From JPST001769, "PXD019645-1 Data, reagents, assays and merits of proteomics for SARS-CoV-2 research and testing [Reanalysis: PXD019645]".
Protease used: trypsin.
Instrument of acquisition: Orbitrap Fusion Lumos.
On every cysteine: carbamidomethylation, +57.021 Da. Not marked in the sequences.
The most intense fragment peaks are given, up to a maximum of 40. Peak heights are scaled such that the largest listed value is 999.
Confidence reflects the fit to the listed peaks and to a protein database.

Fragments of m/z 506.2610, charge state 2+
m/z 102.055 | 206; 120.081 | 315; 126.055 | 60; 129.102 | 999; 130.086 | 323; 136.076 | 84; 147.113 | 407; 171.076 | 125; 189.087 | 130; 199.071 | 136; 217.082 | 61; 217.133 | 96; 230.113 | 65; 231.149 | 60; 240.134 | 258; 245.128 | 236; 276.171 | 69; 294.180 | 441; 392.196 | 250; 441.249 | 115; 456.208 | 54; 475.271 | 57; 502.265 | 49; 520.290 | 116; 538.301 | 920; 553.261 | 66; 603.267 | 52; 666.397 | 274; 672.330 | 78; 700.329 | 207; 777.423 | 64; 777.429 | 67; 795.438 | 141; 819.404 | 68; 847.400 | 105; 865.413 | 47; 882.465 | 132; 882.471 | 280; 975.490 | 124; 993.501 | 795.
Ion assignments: 147.113 is y(1), 294.180 is y(2), 441.249 is y(3), 538.301 is y(4), 666.397 is y(5), 795.438 is y(6), 882.471 is y(7), 217.082 is b(2), 865.413 is b(7), 129.102 is y(1)-H2O, 130.086 is y(1)-NH3, 276.171 is y(2)-H2O, 520.290 is y(4)-H2O, 777.429 is y(6)-H2O, 199.071 is b(2)-H2O, 456.208 is b(4)-H2O, 553.261 is b(5)-H2O, 700.329 is b(6)-H2O, 847.400 is b(7)-H2O, 102.055 is a(1), 189.087 is a(2), 217.133 is PF-CO internal, 245.128 is PF internal, 392.196 is PFF internal, 502.265 is EKPF internal, 120.081 is immonium F
Candidate: ESEKPFFK
Match probability: 99%
Modifications: none
Chemical formula: C48H70N10O14
Theoretical neutral mass: 1010.5073 Da
Share of listed intensity explained: 75%
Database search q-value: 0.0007
Precursor neutral mass: 1010.507 Da
Residues the ladder does not order: none